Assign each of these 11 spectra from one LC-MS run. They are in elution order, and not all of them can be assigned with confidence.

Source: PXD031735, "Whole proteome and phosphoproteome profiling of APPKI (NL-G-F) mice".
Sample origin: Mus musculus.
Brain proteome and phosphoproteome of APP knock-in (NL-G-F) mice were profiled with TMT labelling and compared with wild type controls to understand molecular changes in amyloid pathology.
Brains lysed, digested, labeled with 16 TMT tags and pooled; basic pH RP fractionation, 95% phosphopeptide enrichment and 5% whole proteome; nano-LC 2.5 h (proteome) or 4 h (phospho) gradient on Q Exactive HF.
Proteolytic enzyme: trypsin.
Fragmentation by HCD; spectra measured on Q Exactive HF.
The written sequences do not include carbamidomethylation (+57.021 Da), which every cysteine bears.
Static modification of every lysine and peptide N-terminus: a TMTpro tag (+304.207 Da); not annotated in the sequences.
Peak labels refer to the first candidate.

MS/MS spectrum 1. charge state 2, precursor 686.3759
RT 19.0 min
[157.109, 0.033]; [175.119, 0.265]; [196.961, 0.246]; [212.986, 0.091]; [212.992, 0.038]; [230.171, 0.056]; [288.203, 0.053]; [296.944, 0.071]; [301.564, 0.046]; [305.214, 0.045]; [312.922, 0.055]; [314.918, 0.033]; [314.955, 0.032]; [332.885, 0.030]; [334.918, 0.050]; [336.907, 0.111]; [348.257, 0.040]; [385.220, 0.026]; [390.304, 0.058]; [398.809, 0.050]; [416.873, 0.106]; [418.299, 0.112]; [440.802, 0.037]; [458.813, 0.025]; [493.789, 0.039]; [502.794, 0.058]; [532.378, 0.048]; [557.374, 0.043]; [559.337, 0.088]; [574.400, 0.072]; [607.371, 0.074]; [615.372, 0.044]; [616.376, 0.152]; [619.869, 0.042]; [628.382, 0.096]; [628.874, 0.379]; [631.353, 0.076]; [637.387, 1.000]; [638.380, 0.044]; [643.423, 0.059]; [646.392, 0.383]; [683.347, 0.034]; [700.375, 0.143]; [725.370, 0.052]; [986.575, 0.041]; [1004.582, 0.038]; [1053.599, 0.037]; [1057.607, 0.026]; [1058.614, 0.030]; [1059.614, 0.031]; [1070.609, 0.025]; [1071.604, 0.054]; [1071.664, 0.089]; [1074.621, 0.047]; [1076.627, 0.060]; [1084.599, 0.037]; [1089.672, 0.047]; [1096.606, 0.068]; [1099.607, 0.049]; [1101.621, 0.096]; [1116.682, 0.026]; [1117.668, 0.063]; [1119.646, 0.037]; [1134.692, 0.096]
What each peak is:
* 175.119 = y1
* 288.203 = y2
* 631.353 = y5
* 418.299 = b1
* 574.400 = b2
* 157.109 = y1-H2O
* 385.220 = y3-NH3
* 700.375 = y6-H3PO4
* 557.374 = b2-NH3
* 643.423 = b3-H3PO4
* 986.575 = b6-H3PO4
* 493.789 = b6-H3PO4(2+)
* 390.304 = a1
* 637.387 = p-H3PO4(2+)
* 305.214 = tag ion
Leading candidate: IRS[Phospho]QTNLR (high)
Matched intensity: 37%
Bond coverage: 5 of 7

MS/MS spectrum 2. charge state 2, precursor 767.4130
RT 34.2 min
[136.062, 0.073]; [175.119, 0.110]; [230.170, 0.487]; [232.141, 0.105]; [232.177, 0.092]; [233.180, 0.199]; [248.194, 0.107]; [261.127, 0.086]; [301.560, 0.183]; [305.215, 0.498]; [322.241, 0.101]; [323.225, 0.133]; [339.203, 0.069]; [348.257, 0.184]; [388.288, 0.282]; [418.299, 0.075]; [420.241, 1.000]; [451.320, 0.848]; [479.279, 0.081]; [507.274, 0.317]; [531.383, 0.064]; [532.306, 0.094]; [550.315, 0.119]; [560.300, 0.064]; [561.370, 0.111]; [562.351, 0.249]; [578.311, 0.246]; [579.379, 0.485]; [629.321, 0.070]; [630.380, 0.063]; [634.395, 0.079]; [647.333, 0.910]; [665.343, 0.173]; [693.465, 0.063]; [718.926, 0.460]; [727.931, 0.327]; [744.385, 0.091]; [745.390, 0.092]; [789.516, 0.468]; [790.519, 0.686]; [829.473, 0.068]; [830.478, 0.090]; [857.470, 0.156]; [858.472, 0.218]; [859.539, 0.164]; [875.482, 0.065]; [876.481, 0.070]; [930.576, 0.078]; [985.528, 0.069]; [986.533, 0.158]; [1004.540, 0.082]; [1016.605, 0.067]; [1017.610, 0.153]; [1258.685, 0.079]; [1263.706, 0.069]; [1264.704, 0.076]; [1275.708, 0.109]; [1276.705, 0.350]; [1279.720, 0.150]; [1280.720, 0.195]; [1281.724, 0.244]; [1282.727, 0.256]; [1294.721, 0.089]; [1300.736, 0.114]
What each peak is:
* 451.320 = y1
* 579.379 = y2
* 789.516 = y4
* 420.241 = b1
* 507.274 = b2
* 578.311 = b3
* 561.370 = y2-H2O
* 562.351 = y2-NH3
* 1016.605 = y7-H3PO4
* 560.300 = b3-H2O
* 647.333 = b4-H3PO4
* 744.385 = b5-H3PO4
* 857.470 = b6-H3PO4
* 985.528 = b7-H3PO4
* 479.279 = a2
* 550.315 = a3
* 339.203 = internal-PIQ
* 305.215 = tag ion
Leading candidate: DSAS[Phospho]PIQK (very high)
Matched intensity: 45%
Bond coverage: 6 of 7

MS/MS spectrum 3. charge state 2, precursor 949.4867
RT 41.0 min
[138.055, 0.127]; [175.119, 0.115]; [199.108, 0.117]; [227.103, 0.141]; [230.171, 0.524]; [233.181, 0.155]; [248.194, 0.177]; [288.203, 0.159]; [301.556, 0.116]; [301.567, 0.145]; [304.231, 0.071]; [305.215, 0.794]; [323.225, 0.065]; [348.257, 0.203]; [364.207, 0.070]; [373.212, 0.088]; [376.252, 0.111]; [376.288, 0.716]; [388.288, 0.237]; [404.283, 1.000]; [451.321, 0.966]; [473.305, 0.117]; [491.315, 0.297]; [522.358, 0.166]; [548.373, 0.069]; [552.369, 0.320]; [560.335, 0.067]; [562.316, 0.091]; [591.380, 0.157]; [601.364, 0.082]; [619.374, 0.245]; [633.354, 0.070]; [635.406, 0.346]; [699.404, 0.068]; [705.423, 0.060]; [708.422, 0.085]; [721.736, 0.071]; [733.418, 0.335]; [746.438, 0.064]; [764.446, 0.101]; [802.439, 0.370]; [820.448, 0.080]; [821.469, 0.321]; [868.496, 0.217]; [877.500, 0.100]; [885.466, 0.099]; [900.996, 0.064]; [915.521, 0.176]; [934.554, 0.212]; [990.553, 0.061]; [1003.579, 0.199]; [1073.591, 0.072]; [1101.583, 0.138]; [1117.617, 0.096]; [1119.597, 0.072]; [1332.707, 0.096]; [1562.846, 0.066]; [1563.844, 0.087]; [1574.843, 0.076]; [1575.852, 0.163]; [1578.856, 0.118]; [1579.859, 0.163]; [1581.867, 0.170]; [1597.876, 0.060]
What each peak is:
* 451.321 = y1
* 552.369 = y2
* 699.404 = y3
* 885.466 = y5
* 404.283 = b1
* 491.315 = b2
* 619.374 = b3
* 733.418 = b4
* 635.406 = y3-CH4SO
* 764.446 = y4-CH4SO
* 821.469 = y5-CH4SO
* 934.554 = y6-CH4SO
* 473.305 = b2-H2O
* 601.364 = b3-H2O
* 802.439 = b5-H3PO4
* 915.521 = b6-H3PO4
* 1101.583 = b8-H3PO4
* 376.288 = a1
* 591.380 = a3
* 705.423 = a4
* 305.215 = tag ion
Leading candidate: VSQNS[Phospho]LGEM[Oxidation]TK (very high)
Matched intensity: 57%
Bond coverage: 8 of 10

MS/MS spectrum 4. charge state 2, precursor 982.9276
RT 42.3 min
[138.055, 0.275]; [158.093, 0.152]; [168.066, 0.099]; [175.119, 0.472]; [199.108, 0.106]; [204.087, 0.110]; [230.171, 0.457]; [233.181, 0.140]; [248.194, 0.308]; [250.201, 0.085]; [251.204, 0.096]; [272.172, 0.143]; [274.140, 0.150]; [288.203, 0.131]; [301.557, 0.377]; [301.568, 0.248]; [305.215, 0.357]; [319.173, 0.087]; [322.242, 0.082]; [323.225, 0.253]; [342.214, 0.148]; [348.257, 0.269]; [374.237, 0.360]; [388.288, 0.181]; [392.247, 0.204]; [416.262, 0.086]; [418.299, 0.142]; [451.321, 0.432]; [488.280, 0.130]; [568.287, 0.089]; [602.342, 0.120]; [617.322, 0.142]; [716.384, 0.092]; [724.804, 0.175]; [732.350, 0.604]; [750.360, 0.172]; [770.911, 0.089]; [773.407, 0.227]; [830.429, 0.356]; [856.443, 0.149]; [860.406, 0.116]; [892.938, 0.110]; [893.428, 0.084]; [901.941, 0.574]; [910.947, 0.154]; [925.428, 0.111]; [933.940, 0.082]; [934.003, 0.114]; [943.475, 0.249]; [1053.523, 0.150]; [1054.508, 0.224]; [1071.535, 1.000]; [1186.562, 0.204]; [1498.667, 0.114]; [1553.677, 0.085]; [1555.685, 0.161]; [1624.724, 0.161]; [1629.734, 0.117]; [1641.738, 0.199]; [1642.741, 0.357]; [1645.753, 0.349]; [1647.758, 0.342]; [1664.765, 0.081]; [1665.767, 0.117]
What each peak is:
* 175.119 = y1
* 288.203 = y2
* 416.262 = y3
* 602.342 = y4
* 716.384 = y5
* 773.407 = y6
* 158.093 = y1-NH3
* 856.443 = y7-CH4SO
* 943.475 = y8-CH4SO
* 1071.535 = y9-CH4SO
* 1186.562 = y10-CH4SO
* 488.280 = b2-H3PO4
* 617.322 = b3-H3PO4
* 732.350 = b4-H3PO4
* 860.406 = b5-H3PO4
* 933.940 = p-H3PO4(2+)
* 305.215 = tag ion
Leading candidate: S[Phospho]NEDQSM[Oxidation]GNWQIR (high); or SNEDQS[Phospho]M[Oxidation]GNWQIR (very low)
Same sequence; the site is what is uncertain.
Matched intensity: 32%
Bond coverage: 6 of 12

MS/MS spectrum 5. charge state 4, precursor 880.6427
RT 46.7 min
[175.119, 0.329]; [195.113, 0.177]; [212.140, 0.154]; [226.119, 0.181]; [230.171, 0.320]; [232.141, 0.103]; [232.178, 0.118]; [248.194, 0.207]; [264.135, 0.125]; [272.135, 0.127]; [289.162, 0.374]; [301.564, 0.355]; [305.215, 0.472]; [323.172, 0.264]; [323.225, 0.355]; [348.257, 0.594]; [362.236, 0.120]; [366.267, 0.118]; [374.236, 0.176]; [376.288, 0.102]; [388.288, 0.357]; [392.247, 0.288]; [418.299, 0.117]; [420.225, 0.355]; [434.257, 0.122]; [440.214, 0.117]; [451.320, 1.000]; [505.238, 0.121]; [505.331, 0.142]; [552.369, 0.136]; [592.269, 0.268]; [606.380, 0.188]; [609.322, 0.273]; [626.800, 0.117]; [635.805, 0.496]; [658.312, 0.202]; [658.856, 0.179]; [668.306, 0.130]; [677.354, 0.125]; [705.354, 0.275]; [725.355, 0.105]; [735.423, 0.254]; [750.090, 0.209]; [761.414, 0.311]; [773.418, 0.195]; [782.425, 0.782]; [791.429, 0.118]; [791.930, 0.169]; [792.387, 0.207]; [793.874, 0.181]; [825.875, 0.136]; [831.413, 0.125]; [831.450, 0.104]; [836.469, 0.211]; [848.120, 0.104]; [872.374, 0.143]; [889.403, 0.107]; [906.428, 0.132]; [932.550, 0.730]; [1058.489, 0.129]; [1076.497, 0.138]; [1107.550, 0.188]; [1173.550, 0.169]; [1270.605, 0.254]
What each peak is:
* 175.119 = y1
* 289.162 = y2
* 505.238 = y4
* 592.269 = y5
* 705.354 = y6
* 792.387 = y7
* 906.428 = y8
* 392.247 = b1
* 505.331 = b2
* 606.380 = b3
* 735.423 = b4
* 272.135 = y2-NH3
* 889.403 = y8-NH3
* 1076.497 = y10-CH4SO
* 1173.550 = y11-CH4SO
* 1270.605 = y12-CH4SO
* 1107.550 = b8-CH4SO
* 305.215 = tag ion
Leading candidate: SLTEM[Oxidation]SSDFGHSS[Phospho]PPPQPPSM[Oxidation]NSLSSENR (very low); or SLTEM[Oxidation]S[Phospho]SDFGHSSPPPQPPSM[Oxidation]NSLSSENR (very low); or SLTEM[Oxidation]SSDFGHSSPPPQPPS[Phospho]M[Oxidation]NSLSSENR (very low); or SLTEM[Oxidation]SS[Phospho]DFGHSSPPPQPPSM[Oxidation]NSLSSENR (very low)
Same sequence; the site is what is uncertain.

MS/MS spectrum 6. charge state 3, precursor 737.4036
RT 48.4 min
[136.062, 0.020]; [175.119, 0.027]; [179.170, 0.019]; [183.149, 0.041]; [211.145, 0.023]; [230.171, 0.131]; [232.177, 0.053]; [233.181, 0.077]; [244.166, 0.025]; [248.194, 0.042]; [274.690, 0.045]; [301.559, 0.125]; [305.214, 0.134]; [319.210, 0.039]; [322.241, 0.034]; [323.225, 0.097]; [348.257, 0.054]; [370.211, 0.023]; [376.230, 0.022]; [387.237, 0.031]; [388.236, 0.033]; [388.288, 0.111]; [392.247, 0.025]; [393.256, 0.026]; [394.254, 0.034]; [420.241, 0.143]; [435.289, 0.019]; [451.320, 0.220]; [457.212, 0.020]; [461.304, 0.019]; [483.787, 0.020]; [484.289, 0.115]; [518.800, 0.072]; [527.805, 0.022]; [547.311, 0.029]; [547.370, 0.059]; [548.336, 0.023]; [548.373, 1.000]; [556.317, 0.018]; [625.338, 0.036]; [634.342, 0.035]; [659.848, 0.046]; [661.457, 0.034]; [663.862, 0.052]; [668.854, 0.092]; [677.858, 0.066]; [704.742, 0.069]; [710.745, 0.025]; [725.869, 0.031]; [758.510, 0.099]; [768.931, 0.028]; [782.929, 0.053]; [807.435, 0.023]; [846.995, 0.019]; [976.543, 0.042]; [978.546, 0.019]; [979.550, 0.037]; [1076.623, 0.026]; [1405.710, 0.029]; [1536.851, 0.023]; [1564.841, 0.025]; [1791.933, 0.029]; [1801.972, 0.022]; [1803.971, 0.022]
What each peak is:
* 451.320 = y1
* 548.373 = y2
* 274.690 = y2(2+)
* 661.457 = y3
* 758.510 = y4
* 1076.623 = y8
* 420.241 = b1
* 484.289 = b3(2+)
* 846.995 = y11-H3PO4(2+)
* 518.800 = b4-H3PO4(2+)
* 547.311 = b5-H3PO4(2+)
* 634.342 = b7-H3PO4(2+)
* 677.858 = b8-H3PO4(2+)
* 1564.841 = b10-H3PO4
* 782.929 = b10-H3PO4(2+)
* 392.247 = a1
* 704.742 = p-H3PO4(3+)
* 183.149 = internal-PL-CO
* 211.145 = internal-PL
* 548.336 = internal-KD
* 305.214 = tag ion
Leading candidate: DKDS[Phospho]GSSSPLPK (moderate); or DKDSGSS[Phospho]SPLPK (very low); or DKDSGS[Phospho]SSPLPK (very low); or DKDSGSSS[Phospho]PLPK (very low)
Same sequence; the site is what is uncertain.

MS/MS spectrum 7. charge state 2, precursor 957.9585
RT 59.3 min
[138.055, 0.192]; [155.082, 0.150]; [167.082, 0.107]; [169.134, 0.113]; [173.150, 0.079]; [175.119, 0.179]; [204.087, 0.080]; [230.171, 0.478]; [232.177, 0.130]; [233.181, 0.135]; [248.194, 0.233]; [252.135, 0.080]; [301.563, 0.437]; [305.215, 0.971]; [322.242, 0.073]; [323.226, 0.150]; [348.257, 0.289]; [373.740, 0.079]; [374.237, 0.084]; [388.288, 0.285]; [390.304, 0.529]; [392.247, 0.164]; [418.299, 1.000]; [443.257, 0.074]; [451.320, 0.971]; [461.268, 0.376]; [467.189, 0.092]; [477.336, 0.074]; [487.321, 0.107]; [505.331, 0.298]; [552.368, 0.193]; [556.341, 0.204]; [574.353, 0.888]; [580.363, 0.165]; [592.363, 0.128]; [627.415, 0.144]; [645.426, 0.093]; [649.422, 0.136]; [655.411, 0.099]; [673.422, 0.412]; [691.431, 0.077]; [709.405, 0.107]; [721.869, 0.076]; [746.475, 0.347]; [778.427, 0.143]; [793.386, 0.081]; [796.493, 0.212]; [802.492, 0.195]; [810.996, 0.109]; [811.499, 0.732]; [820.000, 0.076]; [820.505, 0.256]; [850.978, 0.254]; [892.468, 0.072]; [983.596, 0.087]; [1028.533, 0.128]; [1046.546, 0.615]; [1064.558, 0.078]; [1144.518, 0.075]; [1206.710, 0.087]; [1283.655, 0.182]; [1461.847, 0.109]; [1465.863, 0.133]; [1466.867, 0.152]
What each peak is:
* 451.320 = y1
* 580.363 = y2
* 709.405 = y3
* 1144.518 = y7
* 418.299 = b1
* 505.331 = b2
* 778.427 = y4-H3PO4
* 892.468 = y5-H3PO4
* 1046.546 = y7-H3PO4
* 487.321 = b2-H2O
* 574.353 = b3-H3PO4
* 673.422 = b4-H3PO4
* 390.304 = a1
* 477.336 = a2
* 305.215 = tag ion
Leading candidate: ISS[Phospho]VPGNS[Phospho]EEK (very high)
Matched intensity: 43%
Bond coverage: 6 of 10

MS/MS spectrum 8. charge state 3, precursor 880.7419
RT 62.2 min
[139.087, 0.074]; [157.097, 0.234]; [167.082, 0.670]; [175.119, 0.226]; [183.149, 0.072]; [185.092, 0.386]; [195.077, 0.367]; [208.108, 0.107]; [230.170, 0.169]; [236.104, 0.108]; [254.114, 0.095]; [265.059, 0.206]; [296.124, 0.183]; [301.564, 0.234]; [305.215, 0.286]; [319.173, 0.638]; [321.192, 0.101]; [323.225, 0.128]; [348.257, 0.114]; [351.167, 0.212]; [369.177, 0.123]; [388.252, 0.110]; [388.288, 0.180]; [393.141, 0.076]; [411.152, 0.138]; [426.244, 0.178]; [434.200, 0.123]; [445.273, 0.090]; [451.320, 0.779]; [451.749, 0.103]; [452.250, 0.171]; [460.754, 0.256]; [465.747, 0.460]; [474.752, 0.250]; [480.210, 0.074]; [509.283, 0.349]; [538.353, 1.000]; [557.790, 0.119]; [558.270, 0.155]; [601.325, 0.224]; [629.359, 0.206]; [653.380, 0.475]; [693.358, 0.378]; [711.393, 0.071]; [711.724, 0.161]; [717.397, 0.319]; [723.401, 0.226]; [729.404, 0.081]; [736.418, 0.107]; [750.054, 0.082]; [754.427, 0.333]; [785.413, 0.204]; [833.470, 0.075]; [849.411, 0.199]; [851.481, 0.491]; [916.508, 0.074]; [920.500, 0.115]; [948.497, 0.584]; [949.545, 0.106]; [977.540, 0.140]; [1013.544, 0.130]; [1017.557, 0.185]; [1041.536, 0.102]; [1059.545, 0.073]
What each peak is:
* 451.320 = y1
* 538.353 = y2
* 653.380 = y3
* 754.427 = y4
* 851.481 = y5
* 426.244 = y5(2+)
* 558.270 = y7(2+)
* 452.250 = b1
* 693.358 = b4
* 736.418 = y4-H2O
* 833.470 = y5-H2O
* 920.500 = y6-H3PO4
* 460.754 = y6-H3PO4(2+)
* 1017.557 = y7-H3PO4
* 509.283 = y7-H3PO4(2+)
* 601.325 = y9-H3PO4(2+)
* 445.273 = b2-CH4SO
* 629.359 = b4-CH4SO
* 849.411 = b6-H3PO4
* 1059.545 = b8-H3PO4
* 369.177 = internal-PSPS
* 305.215 = tag ion
Leading candidate: M[Oxidation]GPSSS[Phospho]PIPSPSPS[Phospho]PTDSK (moderate); or M[Oxidation]GPSS[Phospho]SPIPSPSPS[Phospho]PTDSK (very low)
Same sequence; the site is what is uncertain.

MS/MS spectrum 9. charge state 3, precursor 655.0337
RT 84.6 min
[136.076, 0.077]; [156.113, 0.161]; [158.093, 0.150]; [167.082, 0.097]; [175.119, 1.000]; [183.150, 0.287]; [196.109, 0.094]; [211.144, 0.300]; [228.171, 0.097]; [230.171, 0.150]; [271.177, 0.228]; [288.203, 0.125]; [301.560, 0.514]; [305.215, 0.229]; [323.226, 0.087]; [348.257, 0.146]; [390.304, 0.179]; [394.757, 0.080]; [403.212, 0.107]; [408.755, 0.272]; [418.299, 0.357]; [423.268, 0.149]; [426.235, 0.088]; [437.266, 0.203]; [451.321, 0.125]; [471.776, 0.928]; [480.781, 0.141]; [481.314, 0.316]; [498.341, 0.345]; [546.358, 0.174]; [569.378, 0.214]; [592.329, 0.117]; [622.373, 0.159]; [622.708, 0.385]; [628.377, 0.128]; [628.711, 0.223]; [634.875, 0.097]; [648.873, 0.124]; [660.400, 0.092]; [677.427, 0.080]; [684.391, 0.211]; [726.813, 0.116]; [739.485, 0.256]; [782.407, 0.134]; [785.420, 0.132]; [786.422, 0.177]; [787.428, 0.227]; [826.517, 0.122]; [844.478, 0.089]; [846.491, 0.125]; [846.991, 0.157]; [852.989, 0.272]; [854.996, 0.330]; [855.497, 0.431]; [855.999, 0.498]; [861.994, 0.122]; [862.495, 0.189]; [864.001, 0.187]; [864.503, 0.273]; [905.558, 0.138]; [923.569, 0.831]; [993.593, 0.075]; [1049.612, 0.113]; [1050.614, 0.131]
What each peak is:
* 175.119 = y1
* 288.203 = y2
* 498.341 = y4
* 569.378 = y5
* 739.485 = y7
* 826.517 = y8
* 923.569 = y9
* 418.299 = b1
* 546.358 = b2
* 660.400 = b4
* 408.755 = b5(2+)
* 437.266 = b6(2+)
* 158.093 = y1-NH3
* 271.177 = y2-NH3
* 481.314 = y4-NH3
* 905.558 = y9-H2O
* 1049.612 = y11-H3PO4
* 471.776 = b7-H3PO4(2+)
* 592.329 = b10-H3PO4(2+)
* 648.873 = b11-H3PO4(2+)
* 684.391 = b12-H3PO4(2+)
* 390.304 = a1
* 622.373 = p-H3PO4(3+)
* 183.150 = internal-PI-CO
* 211.144 = internal-PI
* 426.235 = internal-PSGLA
* 305.215 = tag ion
* 1050.614 = y11-H3PO4+i
Leading candidate: IQGGRGS[Phospho]PSGLAPILR (very high)
Matched intensity: 54%
Bond coverage: 12 of 15

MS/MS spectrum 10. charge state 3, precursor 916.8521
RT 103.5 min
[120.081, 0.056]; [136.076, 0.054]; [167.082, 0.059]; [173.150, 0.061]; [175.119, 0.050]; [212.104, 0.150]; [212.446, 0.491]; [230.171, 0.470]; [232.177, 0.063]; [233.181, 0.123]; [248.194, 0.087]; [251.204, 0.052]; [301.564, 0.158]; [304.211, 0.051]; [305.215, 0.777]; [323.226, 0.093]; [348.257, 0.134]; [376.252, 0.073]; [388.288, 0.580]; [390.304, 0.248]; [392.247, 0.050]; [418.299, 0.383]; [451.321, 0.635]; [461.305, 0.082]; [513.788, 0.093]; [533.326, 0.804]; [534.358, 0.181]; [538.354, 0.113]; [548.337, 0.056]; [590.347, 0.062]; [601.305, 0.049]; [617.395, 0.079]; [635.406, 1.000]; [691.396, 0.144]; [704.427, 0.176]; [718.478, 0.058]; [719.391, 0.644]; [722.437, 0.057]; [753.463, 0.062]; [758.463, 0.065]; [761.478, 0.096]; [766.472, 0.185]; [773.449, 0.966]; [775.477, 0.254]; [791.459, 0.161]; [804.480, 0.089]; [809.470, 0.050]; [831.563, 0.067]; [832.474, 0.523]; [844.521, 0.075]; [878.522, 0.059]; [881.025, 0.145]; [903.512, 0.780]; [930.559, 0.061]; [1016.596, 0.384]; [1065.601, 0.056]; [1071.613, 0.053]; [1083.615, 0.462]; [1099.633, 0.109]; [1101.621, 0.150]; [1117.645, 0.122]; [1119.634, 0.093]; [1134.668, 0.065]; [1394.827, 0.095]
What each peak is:
* 451.321 = y1
* 538.354 = y2
* 635.406 = y3
* 418.299 = b1
* 533.326 = b2
* 590.347 = b3
* 719.391 = b4
* 832.474 = b5
* 903.512 = b6
* 1016.596 = b7
* 1117.645 = b8
* 775.477 = b9(2+)
* 881.025 = b11(2+)
* 930.559 = b12(2+)
* 617.395 = y3-H2O
* 704.427 = y4-H3PO4
* 791.459 = y5-H3PO4
* 1101.621 = y8-H3PO4
* 1099.633 = b8-H2O
* 766.472 = b9-H2O(2+)
* 390.304 = a1
* 691.396 = a4
* 804.480 = a5
* 212.104 = internal-PN
* 534.358 = internal-TK
* 718.478 = internal-AITK
* 305.215 = tag ion
Leading candidate: LDGELAITKPNVSS[Phospho]PSK (moderate); or LDGELAITKPNVS[Phospho]SPSK (very low)
Same sequence; the site is what is uncertain.

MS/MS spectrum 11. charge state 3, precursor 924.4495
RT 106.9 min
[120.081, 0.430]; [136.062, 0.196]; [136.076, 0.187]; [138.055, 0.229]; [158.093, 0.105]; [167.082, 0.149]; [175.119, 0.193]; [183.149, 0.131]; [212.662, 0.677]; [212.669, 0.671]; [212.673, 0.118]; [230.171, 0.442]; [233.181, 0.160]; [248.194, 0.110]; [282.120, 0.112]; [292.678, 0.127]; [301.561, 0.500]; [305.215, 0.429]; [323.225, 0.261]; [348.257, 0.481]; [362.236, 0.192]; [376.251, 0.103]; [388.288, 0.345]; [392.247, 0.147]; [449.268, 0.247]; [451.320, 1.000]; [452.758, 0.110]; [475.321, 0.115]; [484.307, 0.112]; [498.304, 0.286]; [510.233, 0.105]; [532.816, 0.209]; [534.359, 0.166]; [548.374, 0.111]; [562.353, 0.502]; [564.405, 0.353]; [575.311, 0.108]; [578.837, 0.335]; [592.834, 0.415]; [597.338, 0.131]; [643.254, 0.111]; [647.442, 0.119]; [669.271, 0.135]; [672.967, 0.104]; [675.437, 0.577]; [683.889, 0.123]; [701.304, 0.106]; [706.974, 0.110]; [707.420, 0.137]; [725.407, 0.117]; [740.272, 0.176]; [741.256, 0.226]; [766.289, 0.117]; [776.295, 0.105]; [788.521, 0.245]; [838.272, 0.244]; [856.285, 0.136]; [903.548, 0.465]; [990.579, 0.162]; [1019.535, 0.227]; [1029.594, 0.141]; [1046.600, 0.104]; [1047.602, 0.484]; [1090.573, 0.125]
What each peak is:
* 451.320 = y1
* 564.405 = y2
* 362.236 = b1
* 449.268 = b2
* 562.353 = b3
* 675.437 = b4
* 788.521 = b5
* 903.548 = b6
* 990.579 = b7
* 1047.602 = b8
* 592.834 = b9(2+)
* 1029.594 = b8-H2O
* 683.889 = b11-H3PO4(2+)
* 534.359 = a3
* 647.442 = a4
* 282.120 = internal-SGH
* 305.215 = tag ion
Leading candidate: GSIILDSGHLS[Phospho]TASS[Phospho]SDDLK (very low); or GSIILDSGHLS[Phospho]TAS[Phospho]SSDDLK (very low); or GSIILDSGHLS[Phospho]TASSS[Phospho]DDLK (very low); or GSIILDSGHLS[Phospho]T[Phospho]ASSSDDLK (very low)
Same sequence; the site is what is uncertain.